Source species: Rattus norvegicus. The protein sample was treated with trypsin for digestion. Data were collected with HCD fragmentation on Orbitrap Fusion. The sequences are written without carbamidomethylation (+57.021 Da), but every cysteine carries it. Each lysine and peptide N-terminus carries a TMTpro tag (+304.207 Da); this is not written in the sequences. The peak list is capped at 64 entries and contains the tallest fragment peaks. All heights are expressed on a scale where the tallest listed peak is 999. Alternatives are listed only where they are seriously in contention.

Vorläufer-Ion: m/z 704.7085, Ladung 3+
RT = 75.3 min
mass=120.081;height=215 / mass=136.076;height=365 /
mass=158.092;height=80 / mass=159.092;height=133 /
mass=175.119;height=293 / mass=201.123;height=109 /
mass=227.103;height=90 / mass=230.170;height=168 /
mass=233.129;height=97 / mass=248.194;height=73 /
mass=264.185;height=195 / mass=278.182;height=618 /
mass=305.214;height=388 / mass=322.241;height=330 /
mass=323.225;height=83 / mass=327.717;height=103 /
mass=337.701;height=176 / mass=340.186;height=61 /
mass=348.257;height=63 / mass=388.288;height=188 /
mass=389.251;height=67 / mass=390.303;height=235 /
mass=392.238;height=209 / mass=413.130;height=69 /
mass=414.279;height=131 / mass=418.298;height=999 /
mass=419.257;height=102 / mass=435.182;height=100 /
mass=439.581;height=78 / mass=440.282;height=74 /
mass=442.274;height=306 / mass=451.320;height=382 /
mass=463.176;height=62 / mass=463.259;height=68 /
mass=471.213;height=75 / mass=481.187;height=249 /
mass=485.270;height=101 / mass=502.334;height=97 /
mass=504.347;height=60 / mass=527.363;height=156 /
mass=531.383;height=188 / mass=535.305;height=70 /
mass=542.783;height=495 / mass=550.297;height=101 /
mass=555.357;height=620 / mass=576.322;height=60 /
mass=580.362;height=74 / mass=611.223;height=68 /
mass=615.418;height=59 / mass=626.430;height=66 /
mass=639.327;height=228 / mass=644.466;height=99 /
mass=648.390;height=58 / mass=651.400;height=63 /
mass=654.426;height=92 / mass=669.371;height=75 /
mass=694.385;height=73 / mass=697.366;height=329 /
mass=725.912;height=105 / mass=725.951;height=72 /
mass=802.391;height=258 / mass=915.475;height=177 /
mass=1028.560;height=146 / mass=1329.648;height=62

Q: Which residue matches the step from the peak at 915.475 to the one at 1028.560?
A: The match is leucine or isoleucine (L/I): gap 113.085, residue mass 113.084.

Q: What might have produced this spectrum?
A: LHVEEGDILYAMYVR [0.99]

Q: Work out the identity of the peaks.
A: 175.12 = y1; 639.33 = y5; 802.39 = y6; 915.48 = y7; 1028.56 = y8; 1329.65 = y11; 418.30 = b1; 555.36 = b2; 278.18 = b2^2; 654.43 = b3; 327.72 = b3^2; 392.24 = b4^2; 485.27 = b6^2; 542.78 = b7^2; 158.09 = y1-17; 390.30 = a1; 527.36 = a2; 626.43 = a3; 136.08 = imm. Y; 305.21 = intact tag

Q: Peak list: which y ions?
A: y1, y5, y6, y7, y8 and y11.

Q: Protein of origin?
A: Volume-regulated anion channel subunit LRRC8C (Lrrc8c, Q498T9), residues 250 to 264.